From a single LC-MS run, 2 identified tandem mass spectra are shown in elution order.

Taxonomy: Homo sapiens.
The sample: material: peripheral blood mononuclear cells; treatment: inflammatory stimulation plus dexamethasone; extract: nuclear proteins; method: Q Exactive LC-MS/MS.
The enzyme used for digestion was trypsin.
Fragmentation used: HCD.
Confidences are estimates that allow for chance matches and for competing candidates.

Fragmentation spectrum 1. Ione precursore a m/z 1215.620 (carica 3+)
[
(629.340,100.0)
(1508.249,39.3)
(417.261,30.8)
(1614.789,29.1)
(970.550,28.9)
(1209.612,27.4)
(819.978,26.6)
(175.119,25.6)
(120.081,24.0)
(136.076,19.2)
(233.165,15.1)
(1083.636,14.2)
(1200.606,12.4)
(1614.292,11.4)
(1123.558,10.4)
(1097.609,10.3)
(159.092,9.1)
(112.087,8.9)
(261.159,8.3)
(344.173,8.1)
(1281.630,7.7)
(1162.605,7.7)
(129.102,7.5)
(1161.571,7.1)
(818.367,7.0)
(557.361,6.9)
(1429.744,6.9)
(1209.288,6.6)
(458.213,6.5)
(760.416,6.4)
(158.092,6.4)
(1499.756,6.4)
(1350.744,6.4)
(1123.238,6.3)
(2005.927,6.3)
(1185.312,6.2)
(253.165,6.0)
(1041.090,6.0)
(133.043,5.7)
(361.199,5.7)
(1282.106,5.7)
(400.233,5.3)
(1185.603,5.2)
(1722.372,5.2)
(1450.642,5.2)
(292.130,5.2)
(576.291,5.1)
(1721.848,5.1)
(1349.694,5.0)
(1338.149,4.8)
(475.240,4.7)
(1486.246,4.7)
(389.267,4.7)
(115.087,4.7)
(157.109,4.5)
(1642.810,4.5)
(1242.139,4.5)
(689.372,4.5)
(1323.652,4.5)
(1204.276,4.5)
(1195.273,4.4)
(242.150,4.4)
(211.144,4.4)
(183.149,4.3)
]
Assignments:
- y1+ +R, 175.119
- y2+ +W, 361.199
- y3+ +N, 475.240
- y4+ +T, 576.291
- y5+ +L, 689.372
- y6+ +A, 760.416
- y8+ +PL, 970.550
- y9+ +L, 1083.636
- y14++, 819.978
- y19++, 1097.609
- y21++ +C[+57.0215]E, 1242.139
- y26++, 1508.249
- y28++ +PD, 1614.292
- b2+ +FL, 261.159
- b3+ +R, 417.261
- b5+ +PD, 629.340
- b10+, 1161.571
- b12+ +C[+57.0215]E, 1450.642
- b14++ +NA, 818.367
- b17+ +LQE, 2005.927
- y1-H2O+, 157.109
- y1-NH3+, 158.092
- y2-NH3+, 344.173
- y3-NH3+, 458.213
- y11-NH3+, 1350.744
- y26-NH3++, 1499.756
- b3-NH3+, 400.233
- a2+, 233.165
- a3+, 389.267
- precursor-H2O+++, 1209.288
- precursor-NH3+++, 1209.612
- int(LP-CO), 183.149
- int(LP), 211.144
- int(LQ), 242.150
- immonium R-NH3, 112.087
- immonium F, 120.081
- immonium C(cam), 133.043
- immonium W, 159.092
- y28++ 13C, 1614.789
Peptide matches:
1. FLRPDGTC[+57.0215]TLC[+57.0215]ENALQEGTLQRLPLALTNWR via the M+1 peak [85%]
Share of listed intensity explained: 76%

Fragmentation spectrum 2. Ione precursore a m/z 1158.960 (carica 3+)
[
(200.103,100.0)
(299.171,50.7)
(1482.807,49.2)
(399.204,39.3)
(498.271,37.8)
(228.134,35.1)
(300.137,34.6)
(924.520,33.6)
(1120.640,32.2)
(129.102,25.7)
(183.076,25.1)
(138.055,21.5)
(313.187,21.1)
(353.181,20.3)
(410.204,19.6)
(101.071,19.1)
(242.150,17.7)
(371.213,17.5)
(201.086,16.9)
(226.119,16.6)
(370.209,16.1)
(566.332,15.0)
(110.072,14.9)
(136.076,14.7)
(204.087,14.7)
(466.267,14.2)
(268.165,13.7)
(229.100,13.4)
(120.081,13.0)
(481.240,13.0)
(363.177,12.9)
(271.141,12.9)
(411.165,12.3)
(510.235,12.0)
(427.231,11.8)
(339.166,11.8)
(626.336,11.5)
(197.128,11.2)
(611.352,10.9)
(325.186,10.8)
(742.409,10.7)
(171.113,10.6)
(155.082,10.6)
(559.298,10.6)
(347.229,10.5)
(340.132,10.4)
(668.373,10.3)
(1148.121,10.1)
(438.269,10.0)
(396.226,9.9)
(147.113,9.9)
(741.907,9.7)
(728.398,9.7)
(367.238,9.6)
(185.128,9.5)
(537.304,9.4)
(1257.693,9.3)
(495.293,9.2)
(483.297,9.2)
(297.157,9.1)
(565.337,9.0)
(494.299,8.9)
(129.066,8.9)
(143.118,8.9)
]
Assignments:
- y1+ +K, 147.113
- y3+ +SI, 347.229
- y4+ +F, 494.299
- y5+ +A, 565.337
- y6+ +Y, 728.398
- y8+ +PV, 924.520
- y10+ +PV, 1120.640
- y11+ +H, 1257.693
- y14+ +PGA, 1482.807
- y14++, 741.907
- b2+ +AQ, 200.103
- b3+ +V, 299.171
- b4+ +Q, 427.231
- b5+ +A, 498.271
- b6+ +L, 611.352
- b7+ +G, 668.373
- y1-H2O+, 129.102
- b2-NH3+, 183.076
- b4-NH3+, 410.204
- b5-NH3+, 481.240
- int(GA), 129.066
- int(LG-CO), 143.118
- int(PG), 155.082
- int(LG), 171.113
- int(AL), 185.128
- int(VP), 197.128
- int(AE), 201.086
- int(QP), 226.119
- int(QV), 228.134
- int(PM), 229.100
- int(ALG), 242.150
- int(AQP), 297.157
- int(PMA), 300.137
- int(QAL), 313.187
- int(VPGA), 325.186
- int(PGAH), 363.177
- int(QALG), 370.209
- int(PMAV), 399.204
- int(PGAHPV), 559.298
- int(PMAVVQ), 626.336
- immonium Q, 101.071
- immonium H, 110.072
- immonium F, 120.081
- immonium Y, 136.076
- y14++ 13C, 742.409
Peptide matches:
1. AQVQALGLAEAQPMAVVQSVPGAHPVPVYAFSIK via the M+1 peak [85%]
Share of listed intensity explained: 78%